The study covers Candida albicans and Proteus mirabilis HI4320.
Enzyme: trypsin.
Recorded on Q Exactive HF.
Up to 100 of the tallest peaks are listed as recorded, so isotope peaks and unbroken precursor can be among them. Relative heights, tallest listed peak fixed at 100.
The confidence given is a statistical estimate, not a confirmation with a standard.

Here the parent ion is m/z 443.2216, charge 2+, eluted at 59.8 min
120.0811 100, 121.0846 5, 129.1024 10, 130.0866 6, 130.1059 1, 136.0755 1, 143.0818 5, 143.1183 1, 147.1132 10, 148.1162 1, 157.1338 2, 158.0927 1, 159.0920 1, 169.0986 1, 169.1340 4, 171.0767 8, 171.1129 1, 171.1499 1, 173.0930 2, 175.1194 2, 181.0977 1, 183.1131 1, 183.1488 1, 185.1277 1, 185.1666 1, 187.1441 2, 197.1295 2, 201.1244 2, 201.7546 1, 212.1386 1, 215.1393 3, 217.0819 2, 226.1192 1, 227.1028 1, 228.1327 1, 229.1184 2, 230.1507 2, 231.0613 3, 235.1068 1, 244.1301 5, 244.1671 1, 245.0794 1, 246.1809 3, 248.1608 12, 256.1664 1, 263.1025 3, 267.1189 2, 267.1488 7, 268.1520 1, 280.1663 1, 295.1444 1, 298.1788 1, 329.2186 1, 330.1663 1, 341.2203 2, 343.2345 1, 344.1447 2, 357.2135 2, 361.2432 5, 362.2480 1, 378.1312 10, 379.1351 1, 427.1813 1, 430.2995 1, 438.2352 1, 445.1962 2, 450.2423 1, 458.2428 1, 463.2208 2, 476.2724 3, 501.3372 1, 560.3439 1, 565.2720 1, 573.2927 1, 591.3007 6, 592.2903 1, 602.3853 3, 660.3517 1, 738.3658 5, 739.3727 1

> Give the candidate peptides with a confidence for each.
{"FFDDLTK": 0.99}

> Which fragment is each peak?
147.1132  y1
248.1608  y2
361.2432  y3
476.2724  y4
591.3007  y5
738.3658  y6
295.1444  b2
129.1024  y1-H2O
130.0866  y1-NH3
230.1507  y2-H2O
343.2345  y3-H2O
573.2927  y5-H2O
267.1488  a2
187.1441  internal LT-CO
197.1295  internal LT-H2O
201.1244  internal DL-CO
215.1393  internal LT
229.1184  internal DL
231.0613  internal DD
235.1068  internal FD-CO
263.1025  internal FD
330.1663  internal DLT
344.1447  internal DDL
378.1312  internal FDD
445.1962  internal DDLT
120.0811  immonium F
121.0846  immonium F isotope
130.1059  y1-H2O isotope
148.1162  y1 isotope
268.1520  a2 isotope
362.2480  y3 isotope
379.1351  internal FDD isotope
739.3727  y6 isotope

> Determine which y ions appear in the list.
y1, y2, y3, y4, y5 and y6.

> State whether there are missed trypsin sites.
None were missed.

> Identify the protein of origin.
Chaperone protein DnaJ (dnaJ, B4F2V6, Proteus mirabilis), residues 372 to 378.